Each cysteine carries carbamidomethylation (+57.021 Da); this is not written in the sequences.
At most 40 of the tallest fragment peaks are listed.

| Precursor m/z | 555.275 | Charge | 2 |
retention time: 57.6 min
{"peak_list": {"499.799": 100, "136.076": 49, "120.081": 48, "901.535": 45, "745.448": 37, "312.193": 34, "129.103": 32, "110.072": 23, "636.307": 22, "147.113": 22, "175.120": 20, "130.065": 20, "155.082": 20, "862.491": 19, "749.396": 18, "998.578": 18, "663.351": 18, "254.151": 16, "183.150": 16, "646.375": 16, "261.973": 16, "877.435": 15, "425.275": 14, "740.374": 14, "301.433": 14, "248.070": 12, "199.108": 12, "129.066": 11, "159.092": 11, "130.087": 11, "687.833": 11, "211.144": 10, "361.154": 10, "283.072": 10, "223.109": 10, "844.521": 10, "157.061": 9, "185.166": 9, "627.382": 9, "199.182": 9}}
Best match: CSLLENAFR
How sure: 0.70
Neutral mass: 1108.535 Da
What each peak is:
120.081	imm F
175.120	y1
248.070	b2
361.154	b3
636.307	y5
749.396	y6

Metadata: The sample was prepared from Danio rerio. Sample conditions: material: gastrointestinal tract. The digest was prepared with trypsin. Note that the data were acquired on Q Exactive HF with HCD fragmentation.